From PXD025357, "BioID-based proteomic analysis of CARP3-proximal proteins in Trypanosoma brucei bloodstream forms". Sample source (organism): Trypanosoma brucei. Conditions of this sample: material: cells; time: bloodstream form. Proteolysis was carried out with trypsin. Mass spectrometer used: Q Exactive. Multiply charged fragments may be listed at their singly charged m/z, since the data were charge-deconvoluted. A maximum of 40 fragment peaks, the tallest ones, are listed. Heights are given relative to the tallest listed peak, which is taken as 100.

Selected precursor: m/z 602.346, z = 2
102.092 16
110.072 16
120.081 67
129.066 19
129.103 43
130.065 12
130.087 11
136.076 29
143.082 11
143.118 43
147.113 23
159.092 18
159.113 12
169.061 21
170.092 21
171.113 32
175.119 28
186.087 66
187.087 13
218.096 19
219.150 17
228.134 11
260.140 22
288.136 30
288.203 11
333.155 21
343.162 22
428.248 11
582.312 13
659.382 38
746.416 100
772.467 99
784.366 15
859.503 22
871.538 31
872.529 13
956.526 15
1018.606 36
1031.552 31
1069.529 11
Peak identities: 175.119 y1 +R, 288.203 y2 +L, 772.467 y7, 871.538 y8 +V, 1018.606 y9 +F, 186.087 b2 +GQ, 333.155 b3 +F, 169.061 b2-NH3, 428.248 int SVLQ, 120.081 imm F
Peptide: GQFVGSVLQLR (secure)
Chemical formula: C54H90N16O15
Theoretical neutral mass: 1202.6772 Da
Protein match: Uncharacterized protein (TB927.1.1500, Q4GZ71)
Position in protein: 197-207
Measured neutral mass: 1202.677 Da
Residues the ladder does not order: G1-Q2, G5-Q9